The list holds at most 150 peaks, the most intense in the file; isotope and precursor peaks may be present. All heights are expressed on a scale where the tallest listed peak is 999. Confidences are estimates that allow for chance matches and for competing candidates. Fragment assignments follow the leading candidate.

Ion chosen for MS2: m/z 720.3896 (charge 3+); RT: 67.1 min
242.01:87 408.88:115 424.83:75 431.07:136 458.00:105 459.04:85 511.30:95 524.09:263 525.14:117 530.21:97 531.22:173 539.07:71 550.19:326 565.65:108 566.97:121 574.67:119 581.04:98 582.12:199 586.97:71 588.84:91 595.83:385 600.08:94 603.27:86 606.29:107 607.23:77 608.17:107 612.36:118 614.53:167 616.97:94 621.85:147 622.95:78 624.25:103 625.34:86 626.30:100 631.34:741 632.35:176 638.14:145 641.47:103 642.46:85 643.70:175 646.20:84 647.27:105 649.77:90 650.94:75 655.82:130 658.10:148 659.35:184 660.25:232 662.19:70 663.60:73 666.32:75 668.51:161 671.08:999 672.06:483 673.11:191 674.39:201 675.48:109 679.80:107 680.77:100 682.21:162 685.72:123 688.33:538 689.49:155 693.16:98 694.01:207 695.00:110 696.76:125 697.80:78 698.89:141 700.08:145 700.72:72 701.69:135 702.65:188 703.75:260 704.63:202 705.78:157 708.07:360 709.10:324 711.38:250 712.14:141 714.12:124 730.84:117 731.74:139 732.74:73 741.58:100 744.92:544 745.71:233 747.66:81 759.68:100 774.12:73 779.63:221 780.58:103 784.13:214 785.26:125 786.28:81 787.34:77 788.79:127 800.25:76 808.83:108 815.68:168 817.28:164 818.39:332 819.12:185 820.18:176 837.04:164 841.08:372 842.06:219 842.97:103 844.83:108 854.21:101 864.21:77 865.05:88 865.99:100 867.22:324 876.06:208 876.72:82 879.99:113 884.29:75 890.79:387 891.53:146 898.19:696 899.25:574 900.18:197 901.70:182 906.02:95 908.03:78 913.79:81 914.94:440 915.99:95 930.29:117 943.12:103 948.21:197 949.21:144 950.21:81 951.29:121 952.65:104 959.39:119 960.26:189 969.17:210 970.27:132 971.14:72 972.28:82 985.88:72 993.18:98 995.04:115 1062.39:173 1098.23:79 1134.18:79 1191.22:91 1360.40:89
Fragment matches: 408.88 y3 | 524.09 y4 | 671.08 y5 | 784.13 y6 | 841.08 y7 | 898.19 y8 | 969.17 y9 | 1098.23 y10 | 550.19 y10(2+) | 606.29 y11(2+) | 655.82 y12(2+) | 854.21 y17(2+) | 959.39 y19(2+) | 242.01 b2 | 624.25 b6 | 531.22 b11(2+) | 595.83 b12(2+) | 631.34 b13(2+) | 688.33 b15(2+) | 744.92 b16(2+) | 818.39 b17(2+) | 948.21 b10 or b19-18(2+) | 525.14 y4 13C | 672.06 y5 13C | 785.26 y6 13C | 842.06 y7 13C | 970.27 y9 13C
First choice: LKPIGDAGPVIEAGGIFDYAR [99%]
Formula: C99H155N25O29; Calculated mass: 2158.1423 Da; Observed mass: 2158.147 Da; Order not fixed by the main ion series: L1-K2, P3-I4, G5-D6, A7-P9, Y19-R21

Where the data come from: Cleavage enzyme: trypsin. The technique used to fragment the peptides was CID. Fragments were measured at unit resolution, so match them within 0.5 m/z.